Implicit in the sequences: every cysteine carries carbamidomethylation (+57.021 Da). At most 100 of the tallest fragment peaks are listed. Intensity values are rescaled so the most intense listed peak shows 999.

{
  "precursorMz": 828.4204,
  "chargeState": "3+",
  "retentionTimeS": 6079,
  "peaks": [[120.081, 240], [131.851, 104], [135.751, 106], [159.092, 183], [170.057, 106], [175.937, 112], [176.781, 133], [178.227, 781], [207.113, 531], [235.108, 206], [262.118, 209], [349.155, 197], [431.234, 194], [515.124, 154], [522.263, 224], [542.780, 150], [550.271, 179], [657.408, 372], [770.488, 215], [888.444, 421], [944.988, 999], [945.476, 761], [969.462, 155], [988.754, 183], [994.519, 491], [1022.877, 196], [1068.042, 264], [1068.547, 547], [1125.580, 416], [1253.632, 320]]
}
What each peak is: 522.26 [y4]; 969.46 [y8]; 1068.55 [y9 +V]; 1253.63 [y12 +GGA]; 888.44 [y17^2+]; 944.99 [y18^2+ +L]; 994.52 [y19^2+ +V]; 1068.04 [y20^2+ +F]; 235.11 [b2 +SF]; 349.16 [b3 +N]; 207.11 [a2]; 262.12 [internal-FN]; 120.08 [imm. F]
First choice: SFNFVLSANLHGGAVVANYPYDK (high, 90%)
Mods: none
Precursor mass error: +4.5 ppm
Share of listed intensity explained: 52%
Precursor neutral mass: 2482.239 Da

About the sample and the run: Peptides were produced with trypsin as the protease. The peptide ions were fragmented by HCD; the mass spectrometer was Orbitrap Fusion Lumos.